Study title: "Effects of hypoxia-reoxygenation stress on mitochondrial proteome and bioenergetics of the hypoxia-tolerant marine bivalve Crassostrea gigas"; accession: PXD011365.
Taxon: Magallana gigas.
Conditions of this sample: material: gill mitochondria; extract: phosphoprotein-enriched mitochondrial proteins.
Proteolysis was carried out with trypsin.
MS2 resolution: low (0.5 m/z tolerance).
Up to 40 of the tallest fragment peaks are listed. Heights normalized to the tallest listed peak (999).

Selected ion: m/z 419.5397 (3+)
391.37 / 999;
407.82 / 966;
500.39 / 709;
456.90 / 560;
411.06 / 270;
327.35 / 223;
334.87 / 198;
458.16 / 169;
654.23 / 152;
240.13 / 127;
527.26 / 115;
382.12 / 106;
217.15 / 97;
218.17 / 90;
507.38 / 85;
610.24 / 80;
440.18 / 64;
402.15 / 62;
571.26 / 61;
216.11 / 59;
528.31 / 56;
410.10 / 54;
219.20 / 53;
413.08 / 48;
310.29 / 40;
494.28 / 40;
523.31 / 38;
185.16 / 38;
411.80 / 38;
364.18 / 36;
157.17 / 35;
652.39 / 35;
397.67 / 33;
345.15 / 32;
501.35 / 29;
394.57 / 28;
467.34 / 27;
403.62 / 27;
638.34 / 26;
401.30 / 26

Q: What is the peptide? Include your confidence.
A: EQSMIHELNR
Assignment confidence: very strong, 99%

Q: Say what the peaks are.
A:
402.15,y3
334.87,y5^2
391.37,y6^2
456.90,y7^2
500.39,y8^2
345.15,b3
240.13,b2-18
458.16,b4-18
571.26,b5-18

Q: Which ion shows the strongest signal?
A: For m/z 391.37, the assignment is y6^2: the last 6 residues (IHELNR), charge 2+.

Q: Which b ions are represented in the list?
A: b3.

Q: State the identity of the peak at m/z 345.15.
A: m/z 345.15 = b3; the first 3 residues (EQS), charge 1+.

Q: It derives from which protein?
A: Translocon Sec61/SecY plug domain-containing protein (A0A8W8M8E6), residues 406 to 415 (shared; other genes: 1).